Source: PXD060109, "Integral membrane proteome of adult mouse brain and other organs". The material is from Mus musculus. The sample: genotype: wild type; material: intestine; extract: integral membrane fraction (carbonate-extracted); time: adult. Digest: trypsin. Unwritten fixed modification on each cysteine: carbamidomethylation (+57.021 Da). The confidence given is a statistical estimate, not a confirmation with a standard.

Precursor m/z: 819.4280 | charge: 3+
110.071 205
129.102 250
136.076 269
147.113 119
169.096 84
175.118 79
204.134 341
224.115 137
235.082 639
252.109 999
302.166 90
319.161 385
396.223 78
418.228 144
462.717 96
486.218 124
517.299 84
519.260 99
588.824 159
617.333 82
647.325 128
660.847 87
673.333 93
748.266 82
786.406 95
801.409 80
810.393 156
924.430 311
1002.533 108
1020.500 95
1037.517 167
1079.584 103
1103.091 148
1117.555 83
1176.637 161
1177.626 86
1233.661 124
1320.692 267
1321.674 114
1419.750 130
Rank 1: NHPALNYNIVSGPPTHNIVVN(deam)GK (very high, 99%)
Mods: deamidation on N21; Molecular formula: C109H170N32O33; Mass error: +0.6 ppm; Share of listed intensity explained: 87%; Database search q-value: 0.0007; Taxon: Mus musculus; Neutral mass: 2455.262 Da
Explained peaks: 147.113 is y1, 204.134 is y2, 319.161 is y3, 418.228 is y4, 517.299 is y5, 1079.584 is y10, 1176.637 is y11, 588.824 is y11^2, 1233.661 is y12, 617.333 is y12^2, 1320.692 is y13, 660.847 is y13^2, 1419.750 is y14, 1103.091 is y21^2, 252.109 is b2, 647.325 is b6, 810.393 is b7, 924.430 is b8, 462.717 is b8^2, 1037.517 is b9, 519.260 is b9^2, 129.102 is y1-18, 235.082 is b2-17, 1020.500 is b9-17, 224.115 is a2, 169.096 is internal PA, 396.223 is internal PALN, 673.333 is internal PALNYN, 110.071 is imm(H), 136.076 is imm(Y)